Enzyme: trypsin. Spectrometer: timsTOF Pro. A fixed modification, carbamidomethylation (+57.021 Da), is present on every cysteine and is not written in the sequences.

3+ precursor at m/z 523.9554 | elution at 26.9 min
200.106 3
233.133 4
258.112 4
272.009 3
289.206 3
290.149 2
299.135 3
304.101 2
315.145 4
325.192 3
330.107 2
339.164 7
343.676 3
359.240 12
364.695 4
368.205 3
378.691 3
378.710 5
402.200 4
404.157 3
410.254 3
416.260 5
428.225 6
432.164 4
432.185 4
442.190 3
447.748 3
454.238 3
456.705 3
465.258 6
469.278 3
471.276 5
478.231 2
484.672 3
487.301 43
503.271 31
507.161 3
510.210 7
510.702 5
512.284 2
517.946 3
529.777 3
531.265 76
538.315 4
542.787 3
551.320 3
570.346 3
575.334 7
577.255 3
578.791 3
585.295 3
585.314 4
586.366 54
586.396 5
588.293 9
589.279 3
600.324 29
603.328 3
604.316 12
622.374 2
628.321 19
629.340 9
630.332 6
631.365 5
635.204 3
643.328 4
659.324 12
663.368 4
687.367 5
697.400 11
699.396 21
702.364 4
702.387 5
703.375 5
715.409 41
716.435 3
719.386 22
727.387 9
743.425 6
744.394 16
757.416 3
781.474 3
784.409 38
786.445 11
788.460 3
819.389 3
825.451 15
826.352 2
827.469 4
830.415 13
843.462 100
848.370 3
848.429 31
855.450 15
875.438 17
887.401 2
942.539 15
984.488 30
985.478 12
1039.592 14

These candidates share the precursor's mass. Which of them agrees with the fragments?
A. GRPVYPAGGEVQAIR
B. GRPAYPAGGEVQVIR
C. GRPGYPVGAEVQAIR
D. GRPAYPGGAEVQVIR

C - GRPGYPVGAEVQAIR.

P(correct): 0.99
Fragment annotation: 359.240: y3, 487.301: y4, 586.366: y5, 715.409: y6, 786.445: y7, 843.462: y8, 942.539: y9, 1039.592: y10, 630.332: y12 2+, 368.205: b4, 531.265: b5, 628.321: b6, 727.387: b7, 784.409: b8, 855.450: b9, 428.225: b9 2+, 984.488: b10, 697.400: y6-H2O, 825.451: y8-H2O, 503.271: a5, 600.324: a6, 699.396: a7, 517.946: prec-H2O 3+